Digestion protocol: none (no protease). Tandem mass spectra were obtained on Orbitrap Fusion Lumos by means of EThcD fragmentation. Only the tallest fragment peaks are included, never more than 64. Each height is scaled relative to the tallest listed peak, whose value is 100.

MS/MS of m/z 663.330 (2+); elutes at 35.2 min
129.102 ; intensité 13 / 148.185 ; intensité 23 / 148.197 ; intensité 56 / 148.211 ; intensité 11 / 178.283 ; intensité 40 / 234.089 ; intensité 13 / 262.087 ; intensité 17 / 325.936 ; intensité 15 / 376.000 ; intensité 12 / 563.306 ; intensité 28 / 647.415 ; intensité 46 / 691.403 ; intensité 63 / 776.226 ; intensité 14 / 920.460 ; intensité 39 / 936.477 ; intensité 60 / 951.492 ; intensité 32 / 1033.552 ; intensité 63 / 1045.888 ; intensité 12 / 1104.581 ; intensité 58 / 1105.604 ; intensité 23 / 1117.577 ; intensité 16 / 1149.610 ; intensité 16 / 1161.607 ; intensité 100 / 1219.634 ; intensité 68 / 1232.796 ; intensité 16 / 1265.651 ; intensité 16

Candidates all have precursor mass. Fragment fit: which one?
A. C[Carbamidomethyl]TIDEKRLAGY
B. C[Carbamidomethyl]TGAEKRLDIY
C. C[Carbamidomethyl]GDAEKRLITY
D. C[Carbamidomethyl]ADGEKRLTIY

A fits best. In terms of matched b, y, c and z ions, the counts are 9 for A, 3 for B, 2 for C and 2 for D.

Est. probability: 99%
Peak assignments: 951.49 y8+, 563.31 z5+, 691.40 z6+, 1149.61 z10+, 262.09 b2+, 920.46 c7+, 1033.55 c8+, 1104.58 c9+, 1161.61 c10+, 936.48 z8+H+, 234.09 a2+